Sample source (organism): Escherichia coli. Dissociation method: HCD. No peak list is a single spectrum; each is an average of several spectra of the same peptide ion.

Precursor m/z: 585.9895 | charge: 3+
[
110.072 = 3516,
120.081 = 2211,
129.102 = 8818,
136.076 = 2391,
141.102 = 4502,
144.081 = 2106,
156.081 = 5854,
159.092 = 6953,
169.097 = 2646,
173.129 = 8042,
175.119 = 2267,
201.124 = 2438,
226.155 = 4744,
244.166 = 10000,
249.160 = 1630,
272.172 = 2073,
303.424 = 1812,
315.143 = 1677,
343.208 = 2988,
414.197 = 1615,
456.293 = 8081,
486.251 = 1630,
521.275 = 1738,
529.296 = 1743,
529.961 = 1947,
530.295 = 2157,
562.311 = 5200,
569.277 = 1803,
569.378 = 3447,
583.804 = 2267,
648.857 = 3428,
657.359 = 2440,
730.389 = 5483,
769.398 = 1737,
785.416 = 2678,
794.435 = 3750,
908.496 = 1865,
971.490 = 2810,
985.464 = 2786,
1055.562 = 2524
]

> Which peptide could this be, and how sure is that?
APKYIQFSDHIIAPR (confidence 99%)

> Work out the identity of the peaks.
110.072 immonium H, 120.081 immonium F, 136.076 immonium Y, 141.102 a2, 169.097 b2, 175.119 y1, 226.155 internal PK, 272.172 y2, 343.208 y3, 456.293 y4, 529.961 y13^3, 530.295 y13^3 iso1, 562.311 y14^3, 569.378 y5, 583.804 y10-NH3^2, 648.857 y11^2, 730.389 y12^2, 794.435 y13^2, 908.496 y8, 1055.562 y9